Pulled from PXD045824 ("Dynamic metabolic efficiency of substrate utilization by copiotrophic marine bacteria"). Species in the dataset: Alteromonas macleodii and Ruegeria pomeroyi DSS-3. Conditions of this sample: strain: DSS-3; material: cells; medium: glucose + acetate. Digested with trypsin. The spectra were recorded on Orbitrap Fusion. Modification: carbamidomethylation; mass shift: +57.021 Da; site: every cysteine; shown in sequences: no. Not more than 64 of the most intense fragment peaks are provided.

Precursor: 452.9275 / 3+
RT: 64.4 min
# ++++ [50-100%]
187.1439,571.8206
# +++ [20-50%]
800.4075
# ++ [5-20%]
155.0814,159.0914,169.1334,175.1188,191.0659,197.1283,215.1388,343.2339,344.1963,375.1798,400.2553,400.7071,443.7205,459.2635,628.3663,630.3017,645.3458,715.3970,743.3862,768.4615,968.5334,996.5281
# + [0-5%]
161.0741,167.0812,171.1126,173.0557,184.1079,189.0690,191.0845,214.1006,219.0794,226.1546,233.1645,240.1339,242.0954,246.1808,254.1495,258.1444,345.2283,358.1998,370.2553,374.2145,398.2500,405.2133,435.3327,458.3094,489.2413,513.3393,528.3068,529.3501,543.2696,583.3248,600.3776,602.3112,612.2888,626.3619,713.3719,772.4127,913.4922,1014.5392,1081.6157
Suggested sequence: TLSMRPASIGPVK [0.99]
Calculated monoisotopic mass: 1355.7595 Da | Share of listed intensity explained: 53% | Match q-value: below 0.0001 | Organism: Ruegeria pomeroyi | Precursor neutral mass: 1355.761 Da
Fragment ions:
m/z 246.18: y2
m/z 343.23: y3
m/z 400.26: y4
m/z 513.34: y5
m/z 600.38: y6
m/z 768.46: y8
m/z 528.31: y10++
m/z 571.82: y11++
m/z 628.37: y12++
m/z 215.14: b2
m/z 1014.54: b10
m/z 197.13: b2-H2O
m/z 996.53: b10-H2O
m/z 187.14: a2
m/z 155.08: int. GP
m/z 171.11: int. IG
m/z 191.08: int. SM-CO
m/z 219.08: int. SM
m/z 240.13: int. SIG-H2O
m/z 254.15: int. GPV
m/z 258.14: int. SIG
m/z 375.18: int. SMR
Probable co-eluting peptide: RAGIIDQIDAQR, 3+, precursor 452.58. Ions: y1 175.12, y3 374.21, b4 398.25, y4 489.24, b6 626.36